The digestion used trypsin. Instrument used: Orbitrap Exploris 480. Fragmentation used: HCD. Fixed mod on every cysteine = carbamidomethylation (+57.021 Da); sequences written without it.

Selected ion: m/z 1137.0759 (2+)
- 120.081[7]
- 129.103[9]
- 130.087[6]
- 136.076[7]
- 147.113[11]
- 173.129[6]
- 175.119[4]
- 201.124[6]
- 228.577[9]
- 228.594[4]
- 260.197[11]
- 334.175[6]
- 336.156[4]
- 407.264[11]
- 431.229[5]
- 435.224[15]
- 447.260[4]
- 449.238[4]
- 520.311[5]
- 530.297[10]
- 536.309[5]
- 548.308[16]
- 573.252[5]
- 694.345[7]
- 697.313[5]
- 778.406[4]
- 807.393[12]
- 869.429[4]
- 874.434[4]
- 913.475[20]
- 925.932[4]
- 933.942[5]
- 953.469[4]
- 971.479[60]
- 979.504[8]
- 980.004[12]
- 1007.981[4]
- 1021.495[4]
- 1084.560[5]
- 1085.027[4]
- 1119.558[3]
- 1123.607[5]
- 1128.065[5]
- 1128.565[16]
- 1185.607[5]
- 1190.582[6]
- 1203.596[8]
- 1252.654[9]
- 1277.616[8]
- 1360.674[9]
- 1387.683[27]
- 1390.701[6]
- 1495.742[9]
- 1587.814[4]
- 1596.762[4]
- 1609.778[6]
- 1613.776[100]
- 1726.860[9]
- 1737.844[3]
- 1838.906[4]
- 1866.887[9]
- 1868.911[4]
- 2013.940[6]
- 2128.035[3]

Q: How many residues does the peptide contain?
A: Length: 19 residues.

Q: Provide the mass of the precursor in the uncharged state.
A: The neutral mass is 2272.137 Da, from (m/z − 1.00728) × 2.

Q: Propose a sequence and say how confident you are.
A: SLDQEIARPLENENQEFLK - confident, 99%

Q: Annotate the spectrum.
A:
F immonium	120.081
y1-H2O	129.103
y1-NH3	130.087
y1	147.113
a2	173.129
b2	201.124
y2	260.197
y3	407.264
y4	536.309
b5	573.252
internal PLENEN	697.313
y6	778.406
b15++	869.429
b8	913.475
b16++	933.942
y16++	979.504
y16++ M+1	980.004
y8	1021.495
y18-H2O++	1084.560
b10	1123.607
prec-H2O++	1128.065
prec-NH3++	1128.565
b11	1252.654
y11	1360.674
b13	1495.742
y13	1587.814
b14	1609.778
b15	1737.844
b16	1866.887
b17	2013.940

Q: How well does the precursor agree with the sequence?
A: The theoretical m/z is 1137.0740, which gives an error of +1.6 ppm.

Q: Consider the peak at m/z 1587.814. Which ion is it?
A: m/z 1587.814 is assigned as y13, that is, the last 13 residues (ARPLENENQEFLK), charge 1+.

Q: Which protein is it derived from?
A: Nestin (NES, P48681), residues 790 to 808.

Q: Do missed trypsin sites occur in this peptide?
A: Missed sites: 0.